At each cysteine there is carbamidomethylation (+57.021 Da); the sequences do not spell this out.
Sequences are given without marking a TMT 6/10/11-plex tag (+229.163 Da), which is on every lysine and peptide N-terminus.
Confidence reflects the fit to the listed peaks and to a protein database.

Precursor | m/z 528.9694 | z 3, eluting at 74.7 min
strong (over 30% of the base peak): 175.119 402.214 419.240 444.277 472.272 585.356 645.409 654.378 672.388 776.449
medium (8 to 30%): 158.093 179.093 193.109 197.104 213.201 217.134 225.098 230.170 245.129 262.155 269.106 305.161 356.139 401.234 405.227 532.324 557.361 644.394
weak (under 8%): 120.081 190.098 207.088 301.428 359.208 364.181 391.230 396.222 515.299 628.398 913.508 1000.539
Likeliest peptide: GGGAISHMLLPFR [99%]
Mods: only the fixed ones
Chemical formula: C69[13C]4H118N19[15N]O17S
Explained intensity: 89%
Cleavages seen: 9 of 12
Source protein: Epimerase family protein SDR39U1 (Sdr39u1, Q5M8N4)
Residues: 164-176
Organism: Mus musculus
Measured neutral mass: 1583.886 Da
Order not fixed by the main ion series: G1-G3, P11-F12
Assignments:
175.12  y1
419.24  y3
532.32  y4
645.41  y5
776.45  y6
913.51  y7
1000.54  y8
401.23  b3
472.27  b4
585.36  b5
672.39  b6
405.23  b7²⁺
158.09  y1-NH3
305.16  y2-NH3
402.21  y3-NH3
515.30  y4-NH3
654.38  b6-H2O
396.22  b7-H2O²⁺
444.28  a4
557.36  a5
644.39  a6
197.10  int SH-CO
207.09  int SH-H2O
217.13  int PF-CO
225.10  int SH
245.13  int PF
269.11  int HM
356.14  int SHM
120.08  immonium F
230.17  intact tag

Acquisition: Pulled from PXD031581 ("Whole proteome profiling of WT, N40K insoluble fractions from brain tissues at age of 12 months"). Sample from Mus musculus. Recorded for this sample: run type: fraction series; material: hippocampus; time: 12 months of age; extract: RIPA-insoluble fraction (8 M urea, 2% SDS); tmt mix: wild type and N40K transgenic; fraction: 32. The proteins had been digested by trypsin. The spectra come from Q Exactive HF, and fragmentation was by HCD.